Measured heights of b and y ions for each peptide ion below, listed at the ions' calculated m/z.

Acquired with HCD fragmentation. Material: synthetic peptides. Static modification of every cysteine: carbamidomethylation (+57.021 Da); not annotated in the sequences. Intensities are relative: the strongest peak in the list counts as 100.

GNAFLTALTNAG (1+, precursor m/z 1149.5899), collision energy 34
172.072 = 33 [b2], 243.109 = 100 [b3], 261.119 = 10 [y3], 362.167 = 24 [y4], 390.177 = 23 [b4], 503.261 = 17 [b5], 604.309 = 17 [b6], 675.346 = 18 [b7],
788.430 = 5 [b8], 889.478 = 8 [b9]

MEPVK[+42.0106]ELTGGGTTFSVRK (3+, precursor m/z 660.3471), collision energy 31
147.113 = 12 [y1], 261.090 = 37 [b2], 303.214 = 3 [y2], 318.695 = 6 [y5(2+)], 358.143 = 3 [b3], 369.219 = 11 [y6(2+)], 402.282 = 3 [y3], 419.743 = 2 [y7(2+)],
448.253 = 3 [y8(2+)], 476.764 = 7 [y9(2+)], 489.314 = 22 [y4], 505.275 = 13 [y10(2+)], 555.799 = 13 [y11(2+)], 612.341 = 12 [y12(2+)], 636.383 = 24 [y5], 676.862 = 23 [y13(2+)],
737.430 = 23 [y6], 756.360 = 3 [b6], 761.915 = 46 [y14(2+)], 811.449 = 13 [y15(2+)], 838.478 = 5 [y7], 859.975 = 100 [y16(2+)], 895.500 = 9 [y8], 924.497 = 5 [y17(2+)],
952.521 = 9 [y9], 1009.543 = 25 [y10], 1110.590 = 22 [y11], 1223.674 = 11 [y12], 1522.822 = 3 [y14]

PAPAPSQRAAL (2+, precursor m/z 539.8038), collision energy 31
132.102 = 2 [y1], 169.097 = 49 [b2], 266.150 = 5 [b3], 337.187 = 6 [b4], 371.714 = 58 [y7(2+)], 407.233 = 8 [y8(2+)], 455.759 = 48 [y9(2+)], 491.277 = 6 [y10(2+)],
558.336 = 3 [y5], 645.368 = 9 [y6], 742.421 = 100 [y7], 813.458 = 18 [y8], 910.510 = 58 [y9], 981.548 = 8 [y10]

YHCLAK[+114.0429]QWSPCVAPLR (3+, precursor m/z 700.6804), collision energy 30
175.119 = 7 [y1], 301.130 = 35 [b2], 385.256 = 10 [y3], 406.726 = 33 [y7(2+)], 444.213 = 2 [b6(2+)], 450.242 = 4 [y8(2+)], 456.293 = 16 [y4], 461.160 = 14 [b3],
508.243 = 4 [b7(2+)], 555.361 = 12 [y5], 574.244 = 8 [b4], 601.282 = 4 [b8(2+)], 644.798 = 6 [b9(2+)], 645.281 = 14 [b5], 715.392 = 13 [y6], 728.380 = 2 [y11(2+)],
812.445 = 100 [y7], 887.419 = 6 [b6], 899.477 = 32 [y8], 900.456 = 17 [y14(2+)], 1015.478 = 6 [b7], 1085.556 = 18 [y9], 1201.557 = 2 [b8], 1213.615 = 5 [y10],
1288.589 = 3 [b9]

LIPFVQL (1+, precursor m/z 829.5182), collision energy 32
227.175 = 8 [b2], 260.160 = 32 [y2], 324.228 = 5 [b3], 359.229 = 27 [y3], 471.297 = 3 [b4], 506.297 = 6 [y4], 570.365 = 4 [b5], 603.350 = 100 [y5],
698.424 = 2 [b6], 716.434 = 2 [y6]

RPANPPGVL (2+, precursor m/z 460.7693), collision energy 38
132.102 = 36 [y1], 220.124 = 2 [b4(2+)], 231.170 = 5 [y2], 268.651 = 6 [b5(2+)], 317.177 = 2 [b6(2+)], 325.198 = 4 [b3], 345.688 = 1 [b7(2+)], 385.245 = 6 [y4],
395.222 = 2 [b8(2+)], 439.241 = 94 [b4], 482.297 = 11 [y5], 536.294 = 5 [b5], 633.347 = 2 [b6], 690.368 = 100 [b7], 789.437 = 15 [b8]

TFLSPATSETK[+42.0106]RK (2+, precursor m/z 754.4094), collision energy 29
147.113 = 2 [y1], 249.123 = 51 [b2], 362.207 = 19 [b3], 446.248 = 3 [y7(2+)], 449.239 = 15 [b4], 530.293 = 62 [y9(2+)], 573.809 = 53 [y10(2+)], 630.351 = 31 [y11(2+)],
703.410 = 2 [y5], 703.886 = 7 [y12(2+)], 790.442 = 10 [y6], 891.489 = 11 [y7], 962.527 = 8 [y8], 1059.579 = 100 [y9], 1146.611 = 37 [y10], 1259.695 = 16 [y11]

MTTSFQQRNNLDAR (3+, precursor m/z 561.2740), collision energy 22
233.095 = 21 [b2], 246.156 = 13 [y2], 361.183 = 1 [y3], 429.731 = 2 [y7(2+)], 493.760 = 3 [y8(2+)], 557.789 = 9 [y9(2+)], 631.323 = 12 [y10(2+)], 674.839 = 23 [y11(2+)],
718.833 = 3 [b12(2+)], 725.363 = 100 [y12(2+)], 775.887 = 47 [y13(2+)]

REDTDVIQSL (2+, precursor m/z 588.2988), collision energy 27
132.102 = 18 [y1], 219.134 = 53 [y2], 347.193 = 17 [y3], 358.664 = 7 [b6(2+)], 401.178 = 2 [b3], 415.206 = 16 [b7(2+)], 460.277 = 4 [y4], 479.235 = 9 [b8(2+)],
522.751 = 13 [b9(2+)], 617.253 = 20 [b5], 716.321 = 96 [b6], 829.405 = 100 [b7], 957.464 = 71 [b8], 1044.496 = 11 [b9]

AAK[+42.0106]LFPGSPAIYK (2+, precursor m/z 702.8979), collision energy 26
143.081 = 1 [b2], 147.113 = 1 [y1], 310.176 = 5 [y2], 313.187 = 63 [b3], 426.271 = 22 [b4], 490.266 = 2 [y9(2+)], 573.340 = 15 [b5], 591.350 = 7 [y5],
631.861 = 4 [y11(2+)], 678.382 = 2 [y6], 735.404 = 4 [y7], 814.446 = 4 [b8], 832.456 = 100 [y8], 979.525 = 52 [y9], 1092.609 = 28 [y10], 1095.620 = 1 [b11]

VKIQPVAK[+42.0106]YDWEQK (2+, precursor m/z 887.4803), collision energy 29
147.113 = 8 [y1], 228.171 = 38 [b2], 275.171 = 14 [y2], 341.255 = 25 [b3], 404.214 = 5 [y3], 469.313 = 15 [b4], 590.293 = 26 [y4], 653.327 = 14 [y10(2+)],
665.434 = 2 [b6], 705.320 = 13 [y5], 717.357 = 5 [y11(2+)], 736.472 = 3 [b7], 750.398 = 2 [b12(2+)], 814.428 = 3 [b13(2+)], 837.946 = 7 [y13(2+)], 868.384 = 18 [y6],
906.577 = 5 [b8], 1038.489 = 11 [y7], 1069.641 = 2 [b9], 1109.526 = 21 [y8], 1184.667 = 9 [b10], 1208.595 = 7 [y9], 1305.647 = 100 [y10], 1433.706 = 10 [y11],
1499.789 = 3 [b12], 1546.790 = 14 [y12]

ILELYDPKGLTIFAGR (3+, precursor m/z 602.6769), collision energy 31
175.119 = 3 [y1], 227.175 = 36 [b2], 232.140 = 3 [y2], 303.178 = 5 [y3], 356.218 = 20 [b3], 450.246 = 17 [y4], 469.302 = 3 [b4], 481.793 = 10 [y9(2+)],
530.319 = 100 [y10(2+)], 563.330 = 8 [y5], 587.833 = 7 [y11(2+)], 664.378 = 15 [y6], 669.364 = 13 [y12(2+)], 725.906 = 20 [y13(2+)], 747.392 = 1 [b6], 777.462 = 5 [y7],
790.428 = 56 [y14(2+)], 834.483 = 36 [y8], 846.970 = 21 [y15(2+)], 962.578 = 4 [y9], 1059.631 = 26 [y10], 1174.658 = 4 [y11], 1337.721 = 2 [y12]

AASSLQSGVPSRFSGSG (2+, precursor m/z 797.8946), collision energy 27
143.081 = 4 [b2], 230.114 = 3 [b3], 307.125 = 1 [y4], 317.146 = 4 [b4], 430.230 = 9 [b5], 558.288 = 5 [b6], 583.283 = 2 [y12(2+)], 610.294 = 3 [y6],
645.320 = 4 [b7], 688.352 = 1 [b14(2+)], 697.326 = 2 [y7], 702.342 = 3 [b8], 726.857 = 2 [y15(2+)], 794.379 = 100 [y8], 801.410 = 10 [b9], 893.448 = 6 [y9],
950.469 = 22 [y10], 1037.501 = 35 [y11], 1141.596 = 1 [b12], 1165.560 = 26 [y12], 1278.644 = 5 [y13], 1365.676 = 2 [y14], 1452.708 = 1 [y15]